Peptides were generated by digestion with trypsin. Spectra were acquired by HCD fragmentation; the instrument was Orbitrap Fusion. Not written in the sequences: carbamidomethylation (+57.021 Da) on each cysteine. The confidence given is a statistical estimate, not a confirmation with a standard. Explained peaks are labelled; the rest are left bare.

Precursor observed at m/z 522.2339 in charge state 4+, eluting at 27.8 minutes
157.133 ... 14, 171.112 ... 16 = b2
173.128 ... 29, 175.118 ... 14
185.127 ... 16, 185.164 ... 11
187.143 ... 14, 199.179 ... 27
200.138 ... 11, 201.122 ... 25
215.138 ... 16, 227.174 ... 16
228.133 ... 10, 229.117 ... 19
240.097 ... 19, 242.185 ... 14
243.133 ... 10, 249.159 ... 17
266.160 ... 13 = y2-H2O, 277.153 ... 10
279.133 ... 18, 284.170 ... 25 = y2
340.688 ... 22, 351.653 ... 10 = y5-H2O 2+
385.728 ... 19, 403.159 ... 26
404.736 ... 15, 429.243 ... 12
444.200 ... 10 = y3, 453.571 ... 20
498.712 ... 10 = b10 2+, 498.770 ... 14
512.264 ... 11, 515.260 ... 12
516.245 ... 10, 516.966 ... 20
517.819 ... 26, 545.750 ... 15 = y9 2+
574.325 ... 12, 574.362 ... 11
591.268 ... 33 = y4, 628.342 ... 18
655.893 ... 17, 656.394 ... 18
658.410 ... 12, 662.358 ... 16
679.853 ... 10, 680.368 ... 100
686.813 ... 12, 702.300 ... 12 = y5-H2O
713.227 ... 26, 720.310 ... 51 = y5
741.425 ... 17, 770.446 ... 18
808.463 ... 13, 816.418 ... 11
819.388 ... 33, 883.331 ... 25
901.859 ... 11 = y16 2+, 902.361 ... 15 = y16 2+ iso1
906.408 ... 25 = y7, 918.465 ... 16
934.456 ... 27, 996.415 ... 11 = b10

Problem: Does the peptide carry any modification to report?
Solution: None to report.

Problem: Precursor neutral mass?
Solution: 2084.906 Da, obtained as 4 × (m/z − 1.00728).

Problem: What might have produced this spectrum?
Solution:
  LGICGEHGGDPSSVEFCHK, near certain

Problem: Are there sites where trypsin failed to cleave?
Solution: No.